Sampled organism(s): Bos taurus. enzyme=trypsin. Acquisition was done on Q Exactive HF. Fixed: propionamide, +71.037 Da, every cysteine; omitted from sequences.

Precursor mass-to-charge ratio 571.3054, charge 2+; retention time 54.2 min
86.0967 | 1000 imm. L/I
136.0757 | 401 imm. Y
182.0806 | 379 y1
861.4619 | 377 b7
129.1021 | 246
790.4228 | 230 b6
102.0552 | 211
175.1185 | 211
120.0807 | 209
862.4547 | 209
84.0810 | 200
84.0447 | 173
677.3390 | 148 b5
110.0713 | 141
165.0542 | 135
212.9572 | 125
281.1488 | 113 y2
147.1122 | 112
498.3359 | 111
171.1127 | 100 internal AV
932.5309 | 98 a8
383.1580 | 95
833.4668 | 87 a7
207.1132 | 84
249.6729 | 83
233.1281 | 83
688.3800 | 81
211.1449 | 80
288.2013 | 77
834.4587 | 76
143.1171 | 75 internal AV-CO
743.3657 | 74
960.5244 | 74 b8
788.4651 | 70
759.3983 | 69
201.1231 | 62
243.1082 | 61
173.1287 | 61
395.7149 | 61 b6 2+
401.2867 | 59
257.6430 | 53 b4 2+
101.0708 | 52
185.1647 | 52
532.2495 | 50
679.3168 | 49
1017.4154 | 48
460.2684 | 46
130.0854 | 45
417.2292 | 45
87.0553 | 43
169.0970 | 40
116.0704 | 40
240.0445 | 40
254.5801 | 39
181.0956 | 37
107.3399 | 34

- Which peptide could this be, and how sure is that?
  RPYPYLAVY
Chance of being right: 99%

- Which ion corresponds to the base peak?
  m/z 86.0967 = imm. L/I; the immonium ion of leucine or isoleucine.